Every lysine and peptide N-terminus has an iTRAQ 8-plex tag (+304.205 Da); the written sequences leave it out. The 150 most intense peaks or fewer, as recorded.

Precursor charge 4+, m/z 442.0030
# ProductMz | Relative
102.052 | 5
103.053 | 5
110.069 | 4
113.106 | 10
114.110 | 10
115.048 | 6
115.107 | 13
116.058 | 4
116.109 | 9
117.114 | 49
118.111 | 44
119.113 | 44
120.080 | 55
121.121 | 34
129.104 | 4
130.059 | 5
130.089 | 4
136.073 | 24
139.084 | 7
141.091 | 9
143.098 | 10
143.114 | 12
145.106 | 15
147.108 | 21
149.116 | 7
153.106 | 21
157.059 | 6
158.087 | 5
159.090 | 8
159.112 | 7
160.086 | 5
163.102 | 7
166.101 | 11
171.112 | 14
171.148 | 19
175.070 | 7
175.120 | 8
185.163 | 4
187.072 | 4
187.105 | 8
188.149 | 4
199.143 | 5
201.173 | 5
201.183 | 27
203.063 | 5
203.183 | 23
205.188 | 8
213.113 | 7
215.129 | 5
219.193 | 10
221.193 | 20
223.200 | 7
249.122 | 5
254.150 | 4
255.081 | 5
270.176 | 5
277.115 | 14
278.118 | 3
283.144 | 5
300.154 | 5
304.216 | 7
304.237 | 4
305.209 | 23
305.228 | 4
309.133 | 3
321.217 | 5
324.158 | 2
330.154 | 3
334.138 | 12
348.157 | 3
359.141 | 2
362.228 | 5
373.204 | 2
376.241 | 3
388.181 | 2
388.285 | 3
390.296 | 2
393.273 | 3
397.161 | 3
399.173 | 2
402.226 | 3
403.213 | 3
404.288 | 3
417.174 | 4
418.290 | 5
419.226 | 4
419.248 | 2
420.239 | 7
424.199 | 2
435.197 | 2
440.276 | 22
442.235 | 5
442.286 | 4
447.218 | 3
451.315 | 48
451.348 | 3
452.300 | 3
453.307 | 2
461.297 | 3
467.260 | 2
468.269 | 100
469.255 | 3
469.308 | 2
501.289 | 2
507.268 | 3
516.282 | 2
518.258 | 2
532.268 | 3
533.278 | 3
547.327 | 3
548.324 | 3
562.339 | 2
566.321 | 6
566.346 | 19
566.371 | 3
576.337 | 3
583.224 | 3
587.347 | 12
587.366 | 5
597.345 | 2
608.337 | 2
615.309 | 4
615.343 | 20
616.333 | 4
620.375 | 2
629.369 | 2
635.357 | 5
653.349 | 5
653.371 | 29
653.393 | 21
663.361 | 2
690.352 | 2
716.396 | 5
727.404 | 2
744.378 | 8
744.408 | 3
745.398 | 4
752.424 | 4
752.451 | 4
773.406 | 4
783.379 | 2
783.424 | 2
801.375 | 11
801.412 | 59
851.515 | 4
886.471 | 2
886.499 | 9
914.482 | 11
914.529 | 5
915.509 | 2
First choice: YFEGIVVSDK
Match confidence: 99%
PTMs: only the fixed ones
Formula: C68[13C]14H129N17[15N]2O23
Theoretical neutral mass: 1763.9919 Da
Intensity explained: 47%
Cleavages seen: 9 of 9
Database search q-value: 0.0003
From protein: Small ribosomal subunit protein uS17 (rps17, A0A097QTH5)
Observed mass: 1763.983 Da
Order taken from the database: none
Assignments: 113.106: reporter | 114.110: reporter | 115.107: reporter | 116.109: reporter | 117.114: reporter | 118.111: reporter | 119.113: reporter | 121.121: reporter | 136.073: Imm-Y | 300.154: internal EGI | 305.209: cleaved tag | 334.138: internal FEG | 440.276: a1 | 447.218: internal FEGI | 451.315: y1 | 468.269: b1 | 548.324: y2-H2O | 566.346: y2 | 587.347: a2 | 615.343: b2 | 635.357: y3-H2O | 653.371: y3 | 716.396: a3 | 744.378: b3 | 752.451: y4 | 773.406: a4 | 783.379: b4-H2O | 801.412: b4 | 851.515: y5 | 914.482: b5

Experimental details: The biological source of the sample is Thermococcus eurythermalis. Recorded for this sample: strain: A501; material: cells; medium: Thermococcales rich medium; genome: CP008887-CP008888. Proteolytic enzyme: trypsin. Spectra from TripleTOF 5600.